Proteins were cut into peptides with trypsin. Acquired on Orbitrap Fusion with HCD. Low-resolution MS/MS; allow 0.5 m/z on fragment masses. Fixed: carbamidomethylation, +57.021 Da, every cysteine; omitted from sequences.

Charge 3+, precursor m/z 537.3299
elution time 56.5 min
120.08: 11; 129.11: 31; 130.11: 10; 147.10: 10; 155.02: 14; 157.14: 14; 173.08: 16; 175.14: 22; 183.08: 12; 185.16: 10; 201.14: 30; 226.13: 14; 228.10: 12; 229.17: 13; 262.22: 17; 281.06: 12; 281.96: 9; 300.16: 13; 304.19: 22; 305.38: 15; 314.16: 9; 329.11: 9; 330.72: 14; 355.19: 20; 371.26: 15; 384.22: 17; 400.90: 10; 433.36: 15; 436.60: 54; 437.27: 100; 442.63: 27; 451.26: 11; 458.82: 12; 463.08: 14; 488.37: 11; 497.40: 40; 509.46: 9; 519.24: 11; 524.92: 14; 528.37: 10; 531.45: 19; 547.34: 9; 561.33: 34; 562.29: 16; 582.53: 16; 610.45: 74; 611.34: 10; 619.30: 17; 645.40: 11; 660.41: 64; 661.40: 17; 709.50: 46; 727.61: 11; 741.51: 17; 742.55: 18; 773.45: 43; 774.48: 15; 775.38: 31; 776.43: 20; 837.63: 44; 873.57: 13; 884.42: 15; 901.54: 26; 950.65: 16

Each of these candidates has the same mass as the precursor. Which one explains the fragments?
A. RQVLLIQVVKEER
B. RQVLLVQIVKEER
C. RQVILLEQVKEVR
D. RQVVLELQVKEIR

Choice B, RQVLLVQIVKEER. A count of matched b and y ions gives 14 for A, 20 for B, 7 for C and 4 for D.

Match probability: 0.99
Ion assignments: 175.14 is y1, 304.19 is y2, 433.36 is y3, 561.33 is y4, 660.41 is y5, 330.72 is y5 2+, 773.45 is y6, 901.54 is y7, 451.26 is y7 2+, 727.61 is y12 2+, 384.22 is b3, 497.40 is b4, 610.45 is b5, 709.50 is b6, 355.19 is b6 2+, 837.63 is b7, 950.65 is b8, 436.60 is b11 3+, 157.14 is y1-H2O, 129.11 is a1, 531.45 is prec-H2O 3+, 562.29 is y4 isotope, 611.34 is b5 isotope, 661.40 is y5 isotope, 774.48 is y6 isotope